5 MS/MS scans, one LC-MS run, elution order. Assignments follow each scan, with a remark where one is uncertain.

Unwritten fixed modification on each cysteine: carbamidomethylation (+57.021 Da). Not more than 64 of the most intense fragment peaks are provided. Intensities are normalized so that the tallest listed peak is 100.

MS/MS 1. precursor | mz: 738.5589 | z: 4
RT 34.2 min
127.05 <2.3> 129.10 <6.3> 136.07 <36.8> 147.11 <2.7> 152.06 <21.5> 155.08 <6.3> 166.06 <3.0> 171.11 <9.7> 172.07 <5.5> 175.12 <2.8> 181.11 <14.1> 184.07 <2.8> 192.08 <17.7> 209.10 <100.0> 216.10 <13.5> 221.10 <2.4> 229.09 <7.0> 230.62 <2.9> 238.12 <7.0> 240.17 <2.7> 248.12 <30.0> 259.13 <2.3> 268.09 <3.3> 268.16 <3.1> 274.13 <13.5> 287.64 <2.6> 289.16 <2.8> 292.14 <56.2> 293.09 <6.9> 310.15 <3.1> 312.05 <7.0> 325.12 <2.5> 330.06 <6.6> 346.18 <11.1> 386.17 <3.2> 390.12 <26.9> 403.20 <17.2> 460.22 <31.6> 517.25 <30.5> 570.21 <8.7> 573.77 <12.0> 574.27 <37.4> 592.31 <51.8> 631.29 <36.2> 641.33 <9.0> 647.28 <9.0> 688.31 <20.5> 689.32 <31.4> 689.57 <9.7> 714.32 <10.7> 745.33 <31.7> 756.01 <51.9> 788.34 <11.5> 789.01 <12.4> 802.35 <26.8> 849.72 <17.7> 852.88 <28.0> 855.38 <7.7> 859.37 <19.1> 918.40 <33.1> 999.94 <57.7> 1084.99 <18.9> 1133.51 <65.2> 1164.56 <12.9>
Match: AHT(ph)PTPGIYMGRPTHS(ph)GGGGGGGGGGGGGGGGR
Confidence in the match: 0.90
Could also be: AHT(ph)PTPGIYMGRPT(ph)HSGGGGGGGGGGGGGGGGR [0.05]
Mods: phosphorylation on T3 and phosphorylation on S16; Share of listed intensity explained: 63%; Protein: Transformer-2 protein homolog alpha (TRA2A, Q13595)
Fragment annotation (first sequence):
m/z 155.08: PG internal
m/z 171.11: GI internal
m/z 172.07: GGG internal
m/z 175.12: y1
m/z 181.11: a2
m/z 209.10: b2
m/z 229.09: GGGG internal
m/z 230.62: y6^2+
m/z 259.13: y7^2+
m/z 268.16: PGI internal
m/z 287.64: y8^2+
m/z 289.16: y3
m/z 292.14: b3-H3PO4
m/z 346.18: y4
m/z 390.12: b3
m/z 403.20: y5
m/z 460.22: y6
m/z 517.25: y7
m/z 570.21: b5-H2O
m/z 574.27: y8
m/z 631.29: y9
m/z 647.28: y19-H3PO4^2+
m/z 688.31: y10
m/z 745.33: y11
m/z 802.35: y12
m/z 852.88: y23-H3PO4^2+
m/z 855.38: b8
m/z 859.37: y13
m/z 918.40: y24-H3PO4^2+
m/z 999.94: y25-H3PO4^2+
m/z 1084.99: y27-H3PO4^2+
m/z 1133.51: y28-H3PO4^2+

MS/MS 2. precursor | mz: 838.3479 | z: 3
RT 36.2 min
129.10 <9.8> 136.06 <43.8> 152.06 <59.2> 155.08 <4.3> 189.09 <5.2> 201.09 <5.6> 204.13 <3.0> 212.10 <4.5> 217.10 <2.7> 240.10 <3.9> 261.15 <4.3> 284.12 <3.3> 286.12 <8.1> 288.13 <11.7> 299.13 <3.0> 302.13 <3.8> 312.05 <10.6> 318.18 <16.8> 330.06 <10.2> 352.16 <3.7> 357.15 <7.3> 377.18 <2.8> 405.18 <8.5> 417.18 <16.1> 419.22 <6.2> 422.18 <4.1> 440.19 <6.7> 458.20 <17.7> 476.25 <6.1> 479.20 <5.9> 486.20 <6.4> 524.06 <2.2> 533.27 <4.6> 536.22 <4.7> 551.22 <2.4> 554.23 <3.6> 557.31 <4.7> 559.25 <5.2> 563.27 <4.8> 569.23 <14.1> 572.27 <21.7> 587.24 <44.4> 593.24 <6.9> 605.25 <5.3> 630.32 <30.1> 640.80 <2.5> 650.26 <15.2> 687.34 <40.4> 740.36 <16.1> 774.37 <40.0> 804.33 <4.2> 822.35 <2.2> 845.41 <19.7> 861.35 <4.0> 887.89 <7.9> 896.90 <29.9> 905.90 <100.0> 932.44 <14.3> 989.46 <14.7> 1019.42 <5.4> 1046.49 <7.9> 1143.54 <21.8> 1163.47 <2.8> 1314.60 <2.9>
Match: TSS(ph)FAEPGGGGGGGGGGPGGSASGPGGTGGGK
Confidence in the match: 0.70
Could also be: TS(ph)SFAEPGGGGGGGGGGPGGSASGPGGTGGGK [0.20]; T(ph)SSFAEPGGGGGGGGGGPGGSASGPGGTGGGK [0.10]
Protein: Glycogen synthase kinase-3 alpha (GSK3A, P49840)
Fragment annotation (first sequence):
m/z 129.10: y1-H2O
m/z 155.08: PG internal
m/z 201.09: AE internal
m/z 204.13: y2
m/z 212.10: PGG internal
m/z 261.15: y3
m/z 284.12: EPG internal
m/z 299.13: PGGS internal
m/z 318.18: y4
m/z 405.18: b4-H3PO4
m/z 419.22: y5
m/z 476.25: y6
m/z 533.27: y7
m/z 563.27: y15-H2O^2+
m/z 572.27: y15^2+
m/z 605.25: b6-H3PO4
m/z 630.32: y8
m/z 687.34: y9
m/z 774.37: y10
m/z 845.41: y11
m/z 896.90: y26-H2O^2+
m/z 905.90: y26^2+
m/z 932.44: y12
m/z 989.46: y13
m/z 1046.49: y14
m/z 1143.54: y15
m/z 1314.60: y18

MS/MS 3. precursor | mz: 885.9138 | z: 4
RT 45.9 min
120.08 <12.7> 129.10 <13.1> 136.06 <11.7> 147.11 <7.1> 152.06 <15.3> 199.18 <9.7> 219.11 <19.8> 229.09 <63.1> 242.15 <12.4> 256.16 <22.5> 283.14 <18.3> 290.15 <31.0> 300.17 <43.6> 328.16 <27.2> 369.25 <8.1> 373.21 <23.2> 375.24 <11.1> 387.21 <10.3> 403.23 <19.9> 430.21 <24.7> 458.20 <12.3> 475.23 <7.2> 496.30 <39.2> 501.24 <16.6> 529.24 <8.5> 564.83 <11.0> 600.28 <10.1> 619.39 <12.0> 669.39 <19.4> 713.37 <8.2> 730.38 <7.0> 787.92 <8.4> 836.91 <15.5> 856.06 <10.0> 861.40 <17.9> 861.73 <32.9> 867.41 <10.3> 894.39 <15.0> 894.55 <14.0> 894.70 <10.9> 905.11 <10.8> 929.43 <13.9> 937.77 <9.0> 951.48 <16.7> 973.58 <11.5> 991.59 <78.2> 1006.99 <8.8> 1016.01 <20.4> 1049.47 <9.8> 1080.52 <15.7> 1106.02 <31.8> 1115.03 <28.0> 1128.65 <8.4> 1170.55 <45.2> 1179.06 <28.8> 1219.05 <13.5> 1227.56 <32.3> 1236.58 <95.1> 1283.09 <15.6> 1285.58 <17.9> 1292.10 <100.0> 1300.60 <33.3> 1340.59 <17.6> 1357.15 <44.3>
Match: GGNVFAALIQDQS(ph)EEEEEEEKHPPKPAKPEK
Confidence in the match: 0.90
Could also be: none
Mods: phosphorylation on S13; Share of listed intensity explained: 63%; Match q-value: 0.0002; Protein: ATP-binding cassette sub-family F member 1 (ABCF1, Q8NE71)
Fragment annotation:
m/z 120.08: Imm-F
m/z 129.10: y1-H2O
m/z 147.11: y1
m/z 219.11: FA internal
m/z 229.09: b3
m/z 242.15: y4-H2O^2+
m/z 256.16: AAL internal
m/z 290.15: FAA internal
m/z 300.17: a4
m/z 328.16: b4
m/z 369.25: AALI internal
m/z 373.21: y3
m/z 403.23: FAAL internal
m/z 458.20: b5-NH3
m/z 475.23: b5
m/z 496.30: y9^2+
m/z 529.24: b6-NH3
m/z 564.83: y10^2+
m/z 600.28: b7-NH3
m/z 619.39: PPKPAK internal
m/z 669.39: y6
m/z 713.37: b8-NH3
m/z 730.38: b8
m/z 951.48: y16^2+
m/z 973.58: y9-H2O
m/z 991.59: y9
m/z 1006.99: y17-H2O^2+
m/z 1016.01: y17^2+
m/z 1080.52: y18^2+
m/z 1115.03: y19-H3PO4^2+
m/z 1128.65: y10
m/z 1179.06: y20-H3PO4^2+
m/z 1219.05: y20-H2O^2+
m/z 1236.58: y21-H3PO4^2+
m/z 1285.58: y21^2+
m/z 1300.60: y22-H3PO4^2+
m/z 1340.59: y22-H2O^2+
m/z 1357.15: y23-H3PO4^2+

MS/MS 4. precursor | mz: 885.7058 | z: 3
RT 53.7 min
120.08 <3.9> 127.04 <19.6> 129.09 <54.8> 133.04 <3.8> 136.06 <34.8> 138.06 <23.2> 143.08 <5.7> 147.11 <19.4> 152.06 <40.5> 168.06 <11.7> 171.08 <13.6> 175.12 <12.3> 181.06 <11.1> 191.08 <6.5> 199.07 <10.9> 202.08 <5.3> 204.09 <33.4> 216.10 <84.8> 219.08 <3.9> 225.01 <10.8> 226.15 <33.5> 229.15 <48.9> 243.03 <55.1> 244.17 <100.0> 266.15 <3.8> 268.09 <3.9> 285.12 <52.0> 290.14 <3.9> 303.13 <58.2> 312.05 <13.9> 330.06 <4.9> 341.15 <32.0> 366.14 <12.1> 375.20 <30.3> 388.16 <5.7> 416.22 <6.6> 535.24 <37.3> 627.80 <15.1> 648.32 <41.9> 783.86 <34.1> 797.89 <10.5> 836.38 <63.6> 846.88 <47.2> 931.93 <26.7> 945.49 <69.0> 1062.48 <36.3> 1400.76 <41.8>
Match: TNSMSSSGLGS(ph)PNRSS(ph)PSIICMPK
Confidence in the match: 0.80
Could also be: TNSMSSSGLGS(ph)PNRS(ph)SPSIICMPK [0.15]
Protein: CCR4-NOT transcription complex subunit 2 (CNOT2, Q9NZN8)
Fragment annotation (first sequence):
m/z 133.04: Imm-C(cam)
m/z 147.11: y1
m/z 191.08: SM-CO internal
m/z 199.07: b2-NH3
m/z 202.08: NS internal
m/z 216.10: b2
m/z 219.08: SM internal
m/z 226.15: y2-H2O
m/z 244.17: y2
m/z 285.12: b3-H2O
m/z 303.13: b3
m/z 375.20: y3
m/z 535.24: y4
m/z 648.32: y5
m/z 783.86: y13^2+
m/z 846.88: y15-H3PO4^2+
m/z 931.93: y17-H3PO4^2+
m/z 945.49: y8
m/z 1062.48: y20-H3PO4^2+

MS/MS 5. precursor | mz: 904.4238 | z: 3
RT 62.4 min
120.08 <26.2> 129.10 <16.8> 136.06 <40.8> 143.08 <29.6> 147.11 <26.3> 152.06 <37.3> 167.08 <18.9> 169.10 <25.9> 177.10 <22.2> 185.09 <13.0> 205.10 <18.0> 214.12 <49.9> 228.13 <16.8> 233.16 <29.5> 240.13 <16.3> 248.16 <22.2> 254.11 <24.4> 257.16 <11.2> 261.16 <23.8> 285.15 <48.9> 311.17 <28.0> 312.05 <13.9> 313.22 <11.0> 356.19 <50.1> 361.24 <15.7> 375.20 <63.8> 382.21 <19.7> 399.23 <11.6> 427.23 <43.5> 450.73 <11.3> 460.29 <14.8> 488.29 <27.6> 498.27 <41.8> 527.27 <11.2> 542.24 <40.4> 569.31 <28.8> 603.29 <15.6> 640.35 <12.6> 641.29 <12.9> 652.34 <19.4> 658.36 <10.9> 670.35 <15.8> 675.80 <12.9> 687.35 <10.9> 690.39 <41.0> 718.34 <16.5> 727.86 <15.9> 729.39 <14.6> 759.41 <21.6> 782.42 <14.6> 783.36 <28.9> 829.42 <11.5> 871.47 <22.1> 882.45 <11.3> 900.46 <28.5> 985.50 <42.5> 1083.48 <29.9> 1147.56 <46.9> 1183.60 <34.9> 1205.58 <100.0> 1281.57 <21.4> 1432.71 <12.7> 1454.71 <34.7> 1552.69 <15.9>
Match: AAAAAAAATM(ox)ALAAPSSPTPES(ph)PTM(ox)LTK
Confidence in the match: 0.25
Could also be: AAAAAAAATM(ox)ALAAPSS(ph)PTPESPTM(ox)LTK [0.20]; AAAAAAAATM(ox)ALAAPSSPT(ph)PESPTM(ox)LTK [0.15]; AAAAAAAATM(ox)ALAAP(ox)S(ph)SPTPESPTMLTK [0.15]
Fragment annotation (first sequence):
m/z 129.10: y1-H2O
m/z 143.08: b2
m/z 147.11: y1
m/z 214.12: b3
m/z 240.13: AAP internal
m/z 248.16: y2
m/z 257.16: a4
m/z 285.15: b4
m/z 356.19: b5
m/z 361.24: y3
m/z 399.23: a6
m/z 427.23: b6
m/z 498.27: b7
m/z 569.31: b8
m/z 652.34: b9-H2O
m/z 670.35: b9

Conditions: The biological source of the sample is Homo sapiens. The sample was digested using trypsin. The instrument in this experiment was Q Exactive Plus.